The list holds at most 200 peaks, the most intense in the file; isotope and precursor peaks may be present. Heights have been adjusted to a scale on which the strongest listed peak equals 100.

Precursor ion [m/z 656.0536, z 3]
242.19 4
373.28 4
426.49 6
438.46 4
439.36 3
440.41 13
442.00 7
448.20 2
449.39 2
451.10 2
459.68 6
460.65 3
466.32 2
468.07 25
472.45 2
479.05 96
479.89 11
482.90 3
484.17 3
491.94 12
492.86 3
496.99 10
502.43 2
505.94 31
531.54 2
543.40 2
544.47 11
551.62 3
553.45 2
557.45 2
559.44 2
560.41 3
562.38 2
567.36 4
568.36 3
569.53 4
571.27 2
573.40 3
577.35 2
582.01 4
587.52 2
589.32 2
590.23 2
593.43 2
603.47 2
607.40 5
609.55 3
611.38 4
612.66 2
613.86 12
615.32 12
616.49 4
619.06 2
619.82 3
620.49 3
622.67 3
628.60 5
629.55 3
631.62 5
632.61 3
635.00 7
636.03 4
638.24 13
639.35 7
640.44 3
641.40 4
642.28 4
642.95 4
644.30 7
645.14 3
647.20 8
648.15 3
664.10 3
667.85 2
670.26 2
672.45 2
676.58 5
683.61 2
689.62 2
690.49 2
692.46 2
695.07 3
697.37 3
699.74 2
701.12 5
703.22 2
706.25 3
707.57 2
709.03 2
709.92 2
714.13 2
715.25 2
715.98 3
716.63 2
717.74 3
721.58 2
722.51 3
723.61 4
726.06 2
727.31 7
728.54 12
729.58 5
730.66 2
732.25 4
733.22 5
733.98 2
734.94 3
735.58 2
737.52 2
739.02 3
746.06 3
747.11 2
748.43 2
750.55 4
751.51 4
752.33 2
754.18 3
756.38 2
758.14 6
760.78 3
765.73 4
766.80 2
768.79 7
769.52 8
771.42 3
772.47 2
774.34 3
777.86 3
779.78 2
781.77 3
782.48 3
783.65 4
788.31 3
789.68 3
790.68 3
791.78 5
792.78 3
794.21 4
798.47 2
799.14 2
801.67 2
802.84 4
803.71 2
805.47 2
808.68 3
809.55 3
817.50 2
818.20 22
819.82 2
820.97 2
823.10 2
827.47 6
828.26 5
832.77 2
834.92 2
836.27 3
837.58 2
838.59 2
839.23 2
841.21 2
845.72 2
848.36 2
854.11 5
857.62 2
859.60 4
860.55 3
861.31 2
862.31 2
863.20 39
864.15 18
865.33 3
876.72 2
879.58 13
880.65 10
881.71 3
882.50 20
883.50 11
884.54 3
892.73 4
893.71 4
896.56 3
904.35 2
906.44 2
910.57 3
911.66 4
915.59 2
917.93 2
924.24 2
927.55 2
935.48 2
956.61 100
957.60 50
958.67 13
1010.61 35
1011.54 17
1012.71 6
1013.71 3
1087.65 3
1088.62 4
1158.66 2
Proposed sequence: LKPIVEQAMPMLIELLK
Estimated probability: 99%
Monoisotopic mass: 1965.1407 Da
Error: -0.9 ppm
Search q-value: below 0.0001
Residues the ladder does not order: L1-K2, P3-Q7, L15-K17
Annotated peaks: y3 at 373.28, b8^2+ at 440.41, y8^2+ at 479.05, b9-18^2+ at 496.99, y4 at 502.43, b9^2+ at 505.94, y9^2+ at 544.47, y5 at 615.32, y5 13C at 616.49, y6 at 728.54, y6 13C at 729.58, y7 at 859.60, y7 13C at 860.55, y15^2+ at 863.20, b8 at 879.58, y8 at 956.61, y8 13C at 957.60, b9 at 1010.61, b9 13C at 1011.54, y9 at 1087.65, y10 at 1158.66

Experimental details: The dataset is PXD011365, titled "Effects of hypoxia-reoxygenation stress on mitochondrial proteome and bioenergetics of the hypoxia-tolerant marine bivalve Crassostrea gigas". organism=Magallana gigas. Recorded for this sample: material: gill mitochondria; extract: phosphoprotein-enriched mitochondrial proteins. Protease: trypsin. The fragment scans are low resolution (about ±0.5 m/z).